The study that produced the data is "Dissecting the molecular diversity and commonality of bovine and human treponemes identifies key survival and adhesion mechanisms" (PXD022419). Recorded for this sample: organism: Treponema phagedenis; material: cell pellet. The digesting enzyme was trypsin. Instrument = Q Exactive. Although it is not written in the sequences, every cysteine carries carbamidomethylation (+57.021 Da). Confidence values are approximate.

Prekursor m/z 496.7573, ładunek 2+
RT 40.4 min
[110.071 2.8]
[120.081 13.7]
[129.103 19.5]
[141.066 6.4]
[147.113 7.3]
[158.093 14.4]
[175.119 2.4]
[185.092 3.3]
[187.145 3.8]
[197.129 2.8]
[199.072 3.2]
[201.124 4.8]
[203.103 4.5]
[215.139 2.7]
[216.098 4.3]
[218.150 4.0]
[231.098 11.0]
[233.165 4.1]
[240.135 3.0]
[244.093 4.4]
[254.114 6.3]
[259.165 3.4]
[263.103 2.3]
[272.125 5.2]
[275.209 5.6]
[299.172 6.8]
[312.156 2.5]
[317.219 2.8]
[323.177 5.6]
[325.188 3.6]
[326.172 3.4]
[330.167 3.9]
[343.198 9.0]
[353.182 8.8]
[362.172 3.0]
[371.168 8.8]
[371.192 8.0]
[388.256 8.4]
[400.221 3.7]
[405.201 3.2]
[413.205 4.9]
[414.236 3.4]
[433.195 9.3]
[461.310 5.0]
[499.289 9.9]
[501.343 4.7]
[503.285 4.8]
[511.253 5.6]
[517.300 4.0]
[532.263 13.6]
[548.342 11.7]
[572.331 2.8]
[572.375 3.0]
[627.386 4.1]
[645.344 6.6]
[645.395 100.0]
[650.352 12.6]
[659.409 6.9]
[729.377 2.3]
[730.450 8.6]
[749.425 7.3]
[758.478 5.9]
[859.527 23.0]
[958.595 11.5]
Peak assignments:
147.113 → y1
388.256 → y3
503.285 → y4
650.352 → y5
749.425 → y6
244.093 → b2
129.103 → y1-H2O
216.098 → a2
120.081 → imm. F
Plausible peptides:
1. NEVFDLQK (0.90)
Formula: C44H69N11O15
Calculated monoisotopic mass: 991.4975 Da
Precursor error: +2.6 ppm
Explained intensity: 17%
Backbone bonds with an ion: 5 of 7
Protein: Large ribosomal subunit protein uL1 (rplA, A0A0B7GTZ5)
Protein positions: 17-24
Observed mass: 991.500 Da
Apparently also in the isolation window: NALTEVTIPSSVKK, 3+, precursor 496.29. Ions: y2 275.209, b3 299.172, b4 400.221, y4 461.310, y5 548.342, y6 645.395, b7 729.377, y7 758.478, y8 859.527, y9 958.595